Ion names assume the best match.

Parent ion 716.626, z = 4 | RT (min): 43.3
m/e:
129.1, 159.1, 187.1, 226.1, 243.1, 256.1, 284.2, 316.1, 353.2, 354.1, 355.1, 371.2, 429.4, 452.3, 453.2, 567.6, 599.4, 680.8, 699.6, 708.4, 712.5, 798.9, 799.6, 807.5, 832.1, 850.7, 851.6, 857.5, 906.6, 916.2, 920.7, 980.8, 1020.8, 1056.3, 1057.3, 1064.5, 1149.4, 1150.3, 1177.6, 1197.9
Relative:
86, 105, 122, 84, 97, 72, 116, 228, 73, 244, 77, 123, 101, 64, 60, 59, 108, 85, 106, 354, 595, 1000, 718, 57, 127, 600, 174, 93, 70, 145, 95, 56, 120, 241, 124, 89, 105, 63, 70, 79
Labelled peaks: y3 2+ +PTR at 187.1; y8 at 857.5; y8 2+ at 429.4; y17 2+ at 920.7; y19 2+ +SI at 1020.8; y19 3+ at 680.8; y20 2+ +A at 1056.3; y21 2+ +W at 1149.4; y22 2+ +P at 1197.9; y22 3+ at 798.9; y23 3+ +V at 832.1; b2 +QN at 243.1; b3 +Q at 371.2; b5 2+ +VP at 284.2; b2-NH3 at 226.1; b3-H2O at 353.2; b3-NH3 at 354.1; b4-H2O at 452.3; precursor-H2O 4+ at 712.5; imm(W) at 159.1; b3-NH3 M+1 at 355.1
Interpretation: QNQVPWASISLRPTQGDKPQTSAPTR (90%)
Modifications: none
Chemical formula: C123H199N39O40
Matched intensity: 54%
Cleavages seen: 9 of 25
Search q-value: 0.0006
Protein: TRIO and F-actin-binding protein (Triobp, Q99KW3)
Protein positions: 602-627
Species: Mus musculus
Order not fixed by the main ion series: Q1-N2, S8-I9, S10-K18, P19-A23, P24-R26

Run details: In terms of species, the sample is from Mus musculus. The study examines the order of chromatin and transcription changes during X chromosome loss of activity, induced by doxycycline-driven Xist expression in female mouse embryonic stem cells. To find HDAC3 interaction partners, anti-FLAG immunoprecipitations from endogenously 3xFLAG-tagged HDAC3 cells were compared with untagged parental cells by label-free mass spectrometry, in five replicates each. Conditions of this sample: strain: TX1072 female embryonic stem cell line or derived clone; material: embryonic stem cell nuclear extract; extract: anti-FLAG immunoprecipitation, on-bead digest. Proteins were proteolysed with trypsin. Instrument used: Orbitrap Fusion. Fragmentation used: HCD. Fragment m/z values are accurate only to about 0.5.